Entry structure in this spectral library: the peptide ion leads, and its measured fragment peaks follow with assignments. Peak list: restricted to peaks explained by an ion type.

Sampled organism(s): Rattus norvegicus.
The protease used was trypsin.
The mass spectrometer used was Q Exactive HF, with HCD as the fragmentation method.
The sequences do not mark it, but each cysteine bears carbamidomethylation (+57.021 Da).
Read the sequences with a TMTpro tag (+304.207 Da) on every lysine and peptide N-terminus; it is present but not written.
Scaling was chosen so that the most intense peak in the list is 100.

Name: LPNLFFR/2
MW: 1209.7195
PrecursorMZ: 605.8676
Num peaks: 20
120.0810 100 F immonium
158.0925 16 y1-NH3+
175.1190 61 y1+
305.1607 18 y2-NH3+
305.2141 45 whole tag
322.1874 10 y2+
325.1868 71 int. PNL
390.3031 29 a1+
418.2982 71 b1+
452.2294 12 y3-NH3+
469.2554 10 y3+
472.2551 22 int. PNLF
515.3520 7 b2+
582.3397 8 y4+
619.3234 9 int. PNLFF
629.3940 34 b3+
679.3561 8 y5-NH3+
742.4780 16 b4+
776.4093 19 y6-NH3+
793.4352 30 y6+
Posterior probability: 0.99

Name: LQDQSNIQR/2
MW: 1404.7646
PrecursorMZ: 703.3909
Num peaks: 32
158.0927 8 y1-NH3+
175.1192 51 y1+
202.0825 5 int. SN
216.0981 4 int. QS
242.1501 6 int. IQ
244.0931 11 int. QD
286.1512 17 y2-NH3+
303.1776 12 y2+
305.2146 26 whole tag
330.1406 5 int. QSN
372.1519 6 int. QDQ
390.3036 16 a1+
399.2347 5 y3-NH3+
416.2621 10 y3+
418.2988 30 b1+
443.2258 4 int. QSNI
513.2787 11 y4-NH3+
530.3051 7 y4+
546.3576 19 b2+
617.3373 10 y5+
661.3848 24 b3+
727.3861 13 y6-H2O+
728.3675 13 y6-NH3+
745.3960 100 y6+
789.4436 8 b4+
843.3950 4 y7-NH3+
860.4234 9 y7+
876.4761 7 b5+
971.4559 5 y8-NH3+
988.4814 11 y8+
990.5179 15 b6+
1103.6007 4 b7+
Posterior probability: 0.99

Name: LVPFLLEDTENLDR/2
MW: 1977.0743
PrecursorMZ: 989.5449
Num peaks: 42
120.0811 6 F immonium
158.0926 4 y1-NH3+
175.1190 38 y1+
197.1285 2 int. VP
200.1395 2 int. NL-CO
213.0869 2 int. TE-H2O
217.1336 7 int. PF-CO
227.1752 2 int. LL
228.1343 2 int. NL
231.0976 2 int. TE
243.1340 2 int. LE
245.1284 13 int. PF
273.1190 3 y2-NH3+
290.1455 3 y2+
305.2142 27 whole tag
345.1403 3 int. TEN
358.2123 15 int. PFL
386.2031 2 y3-NH3+
390.3033 39 a1+
403.2298 3 y3+
418.2981 100 b1+
471.2964 3 int. PFLL
489.3720 11 a2+
500.2464 6 y4-NH3+
517.2731 15 y4+
517.3670 38 b2+
600.3391 3 int. PFLLE
646.3153 3 y5+
715.3660 3 int. PFLLED
733.4932 2 a4+
747.3633 38 y6+
761.4880 8 b4+
862.3901 8 y7+
874.5720 5 b5+
987.6583 1 b6+
991.4336 3 y8+
1104.5167 4 y9+
1217.6018 3 y10+
1364.6676 2 y11+
1444.6995 2 y12-NH3+
1461.7214 20 y12+
1560.7916 4 y13+
Posterior probability: 0.99